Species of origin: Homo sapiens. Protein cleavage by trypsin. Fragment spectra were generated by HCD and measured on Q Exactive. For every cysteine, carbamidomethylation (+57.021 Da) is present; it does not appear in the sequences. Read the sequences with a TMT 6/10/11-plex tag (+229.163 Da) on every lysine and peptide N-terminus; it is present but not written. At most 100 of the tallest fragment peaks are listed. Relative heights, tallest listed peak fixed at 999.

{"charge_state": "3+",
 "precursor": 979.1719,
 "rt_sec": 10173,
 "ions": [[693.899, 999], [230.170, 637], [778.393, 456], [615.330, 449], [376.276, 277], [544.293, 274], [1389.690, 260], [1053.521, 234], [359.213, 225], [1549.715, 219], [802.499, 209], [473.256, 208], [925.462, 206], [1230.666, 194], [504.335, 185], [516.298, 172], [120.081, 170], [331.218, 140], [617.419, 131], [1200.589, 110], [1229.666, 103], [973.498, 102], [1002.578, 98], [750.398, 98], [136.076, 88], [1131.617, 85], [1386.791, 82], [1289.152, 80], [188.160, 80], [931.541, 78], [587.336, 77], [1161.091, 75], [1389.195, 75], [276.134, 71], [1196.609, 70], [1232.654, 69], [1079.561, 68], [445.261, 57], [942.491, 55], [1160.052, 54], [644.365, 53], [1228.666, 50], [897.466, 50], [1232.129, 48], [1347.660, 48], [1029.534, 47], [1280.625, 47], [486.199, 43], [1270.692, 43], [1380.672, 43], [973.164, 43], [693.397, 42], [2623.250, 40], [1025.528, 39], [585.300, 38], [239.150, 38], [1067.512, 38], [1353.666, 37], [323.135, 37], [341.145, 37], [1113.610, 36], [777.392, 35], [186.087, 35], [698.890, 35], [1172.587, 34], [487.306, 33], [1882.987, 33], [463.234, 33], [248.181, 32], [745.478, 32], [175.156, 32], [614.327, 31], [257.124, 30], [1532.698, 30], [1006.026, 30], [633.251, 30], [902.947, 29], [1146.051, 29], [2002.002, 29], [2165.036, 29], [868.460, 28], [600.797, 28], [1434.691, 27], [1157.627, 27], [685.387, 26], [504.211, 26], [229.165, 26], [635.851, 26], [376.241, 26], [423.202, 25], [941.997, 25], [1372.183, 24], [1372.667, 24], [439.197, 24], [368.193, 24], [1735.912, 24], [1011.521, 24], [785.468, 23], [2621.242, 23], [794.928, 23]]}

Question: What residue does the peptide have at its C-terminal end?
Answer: That is lysine (K).

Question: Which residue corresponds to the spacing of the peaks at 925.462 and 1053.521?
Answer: The separation is 128.059, consistent with glutamine (Q) at residue mass 128.059.

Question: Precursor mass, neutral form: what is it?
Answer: First m/z − 1.00728, then × 3: 2934.494 Da.

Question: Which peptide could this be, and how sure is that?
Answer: ENAAYFQFFSDVREAEGQLQK [99%]

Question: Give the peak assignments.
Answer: 376.276 (y1 +K), 504.335 (y2 +Q), 617.419 (y3 +L), 745.478 (y4 +Q), 802.499 (y5 +G), 931.541 (y6 +E), 1002.578 (y7 +A), 1131.617 (y8 +E), 644.365 (y9^2 +R), 1386.791 (y10 +V), 693.899 (y10^2), 794.928 (y12^2 +SD), 1735.912 (y13 +F), 868.460 (y13^2), 1882.987 (y14 +F), 941.997 (y14^2), 1006.026 (y15^2 +Q), 1079.561 (y16^2 +F), 1161.091 (y17^2 +Y), 1196.609 (y18^2 +A), 1232.129 (y19^2 +A), 1289.152 (y20^2 +N), 359.213 (b1 +E), 473.256 (b2 +N), 544.293 (b3 +A), 615.330 (b4 +A), 778.393 (b5 +Y), 925.462 (b6 +F), 1053.521 (b7 +Q), 1200.589 (b8 +F), 1347.660 (b9 +F), 1434.691 (b10 +S), 1549.715 (b11 +D), 902.947 (b13^2 +VR), 1067.512 (b16^2 +EAE), 1160.052 (b18^2 +GQ), 1280.625 (b20^2 +LQ), 487.306 (y2-NH3), 785.468 (y5-NH3), 1113.610 (y8-H2O), 1270.692 (y9-NH3), 635.851 (y9-NH3^2), 685.387 (y10-NH3^2), 1532.698 (b11-NH3), 331.218 (a1), 445.261 (a2), 516.298 (a3), 587.336 (a4), 750.398 (a5), 897.466 (a6), 1025.528 (a7), 1172.587 (a8), 973.164 (prec-H2O^3), 973.498 (prec-NH3^3), 186.087 (int(NA)), 257.124 (int(NAA)), 276.134 (int(FQ)), 423.202 (int(FQF)), 439.197 (int(YFQ)), 120.081 (imm(F)), 136.076 (imm(Y)), 230.170 (cleaved tag), 942.491 (y14^2 M+1)

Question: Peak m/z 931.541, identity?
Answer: mz=931.541; ion=y6; description=the last 6 residues (EGQLQK), charge 1+

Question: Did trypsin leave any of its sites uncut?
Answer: Yes, 1; the enzyme did not cut after R13.

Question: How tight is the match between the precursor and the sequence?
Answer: The expected m/z is 979.1712, making the error +0.7 ppm.